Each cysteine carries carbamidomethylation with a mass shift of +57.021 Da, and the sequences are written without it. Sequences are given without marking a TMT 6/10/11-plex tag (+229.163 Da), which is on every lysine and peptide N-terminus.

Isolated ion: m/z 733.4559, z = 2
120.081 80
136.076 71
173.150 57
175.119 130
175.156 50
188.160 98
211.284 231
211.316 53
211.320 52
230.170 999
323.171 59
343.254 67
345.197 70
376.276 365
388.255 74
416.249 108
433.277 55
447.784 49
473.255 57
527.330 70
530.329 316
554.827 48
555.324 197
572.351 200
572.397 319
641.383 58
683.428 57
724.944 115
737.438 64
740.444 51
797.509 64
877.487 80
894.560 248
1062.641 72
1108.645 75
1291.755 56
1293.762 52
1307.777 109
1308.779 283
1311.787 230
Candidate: WRPPQPVK
Confidence: very high
Modified residues: only the fixed ones
Calculated monoisotopic mass: 1464.8971 Da
Precursor mass error: +0.1 ppm
Share of listed intensity explained: 53%
Protein match: Carbonic anhydrase 3 (Ca3, P16015)
Order not shown by the fragments: P4-Q5, P6-V7
Fragment matches:
230.17	tag ion
376.28	y1
572.40	y3
894.56	y6
572.35	b2
555.32	b2-17
724.94	precursor-17^2
416.25	b1
877.49	b5-17
388.26	a1
797.51	y5
323.17	internal PPQ
683.43	y4-17
447.78	y6^2

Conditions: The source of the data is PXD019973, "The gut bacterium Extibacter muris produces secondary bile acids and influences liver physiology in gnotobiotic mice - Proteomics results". The sample is from Mus musculus. Recorded for this sample: material: liver. Digestion protease: trypsin. Acquisition was done on Q Exactive HF.